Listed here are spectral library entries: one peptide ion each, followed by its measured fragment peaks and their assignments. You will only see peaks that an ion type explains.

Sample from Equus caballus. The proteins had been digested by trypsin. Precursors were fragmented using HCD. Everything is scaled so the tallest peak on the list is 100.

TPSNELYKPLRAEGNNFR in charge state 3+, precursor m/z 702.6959
171.113 <41> a2
175.119 <19> y1
185.092 <11> internal PS
199.108 <33> b2
244.094 <10> internal NE
587.311 <41> y10++
607.298 <15> y5
651.355 <17> y11++
669.013 <36> y17+++
732.894 <59> y12++
789.436 <87> y13++
807.364 <16> y7
853.953 <14> y14++
854.452 <20> y14++ 13C
910.976 <17> y15++
945.983 <38> y16-NH3++
954.494 <100> y16++
1156.586 <13> y10-NH3
P(correct): 99%

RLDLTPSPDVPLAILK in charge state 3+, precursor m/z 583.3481
147.113 <27> y1
187.144 <11> y3++
242.186 <15> y2-H2O
260.197 <26> y2
282.181 <100> internal PLA
300.119 <16> internal SPD
312.155 <35> internal PDV
368.193 <17> b3-NH3
373.281 <13> y3
385.219 <93> b3
395.265 <55> internal PLAI
397.170 <11> internal PSPD
444.318 <19> y4
498.304 <47> b4
508.347 <14> internal PLAIL
557.401 <10> y5
571.356 <34> a5
581.340 <66> b5-H2O
593.332 <17> internal PDVPLA
599.352 <99> b5
654.454 <83> y6
753.531 <16> y7
755.441 <41> a7
765.424 <17> b7-H2O
783.436 <40> b7
868.558 <14> y8
965.604 <23> y9
995.516 <41> b9
P(correct): 99%

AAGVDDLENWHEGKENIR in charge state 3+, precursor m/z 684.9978
143.081 <70> b2
157.097 <20> internal GV
175.119 <78> y1
200.103 <66> b3
271.177 <25> y2-NH3
531.293 <16> y4
642.322 <18> b7
716.410 <93> y6
762.868 <19> y12++
845.451 <100> y7
982.512 <99> y8
1282.610 <19> y10
P(correct): 99%

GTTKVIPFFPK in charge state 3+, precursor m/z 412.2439
147.113 <27> y1
159.076 <14> b2
226.155 <20> y2-H2O
242.113 <9> b3-H2O
244.165 <100> y2
318.180 <11> y5++
370.209 <12> b4-H2O
391.234 <29> y3
469.277 <29> b5-H2O
487.288 <53> b5
538.304 <12> y4
600.372 <10> b6
635.354 <25> y5
P(correct): 99%

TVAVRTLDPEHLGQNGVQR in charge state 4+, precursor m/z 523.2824
158.092 <14> y1-NH3
173.128 <100> a2
175.119 <70> y1
201.123 <12> b2
264.174 <71> b5++
286.150 <9> y2-NH3
342.129 <11> internal DPE
364.161 <9> internal PEH
371.240 <7> b7++
459.270 <6> y4
573.310 <8> y5
701.364 <8> y6
741.361 <11> y7-NH3
758.390 <58> y7
854.463 <15> y8-NH3
871.473 <30> y8
1008.527 <7> y9
P(correct): 99%